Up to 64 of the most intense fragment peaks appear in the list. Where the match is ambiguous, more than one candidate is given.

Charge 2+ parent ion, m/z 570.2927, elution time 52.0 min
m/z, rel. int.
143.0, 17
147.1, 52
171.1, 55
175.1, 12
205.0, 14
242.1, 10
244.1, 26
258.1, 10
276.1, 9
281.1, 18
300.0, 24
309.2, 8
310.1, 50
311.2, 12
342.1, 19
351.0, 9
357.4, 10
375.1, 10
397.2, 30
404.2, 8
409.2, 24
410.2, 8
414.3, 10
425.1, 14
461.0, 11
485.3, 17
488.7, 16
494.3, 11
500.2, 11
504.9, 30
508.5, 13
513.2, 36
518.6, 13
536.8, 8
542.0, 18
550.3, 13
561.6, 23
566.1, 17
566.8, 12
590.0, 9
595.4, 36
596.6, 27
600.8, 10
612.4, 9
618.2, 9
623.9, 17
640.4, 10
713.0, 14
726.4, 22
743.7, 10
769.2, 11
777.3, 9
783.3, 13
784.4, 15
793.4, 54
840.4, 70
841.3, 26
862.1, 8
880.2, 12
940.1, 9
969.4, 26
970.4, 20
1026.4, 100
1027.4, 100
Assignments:
y1: 147.1
y2: 310.1
y3: 409.2
y5: 595.4
y6: 726.4
y7: 783.3
y8: 840.4
y9: 969.4
y9++: 485.3
y10: 1026.4
b2: 171.1
b3: 300.0
a2: 143.0
y3 isotope: 410.2
y8 isotope: 841.3
y9 isotope: 970.4
ID: IGEGGMSVVYK
Assignment confidence: 99%
Formula: C50H82N12O16S
Calculated monoisotopic mass: 1138.5692 Da
Explained intensity: 41%
Cleavages seen: 9 of 10
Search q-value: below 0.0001
Taxon: Filifactor alocis
Observed mass: 1138.571 Da
Order not shown by the fragments: S7-V8

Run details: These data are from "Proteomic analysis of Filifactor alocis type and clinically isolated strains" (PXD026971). This one is from Filifactor alocis. The sample: material: cells; medium: fastidious anaerobe agar; time: 3 days; extract: tryptic digest (PreOmics iST). Proteolysis was carried out with trypsin. Mass spectrometer Orbitrap Fusion, fragmentation HCD. Fragments were measured at unit resolution, so match them within 0.5 m/z.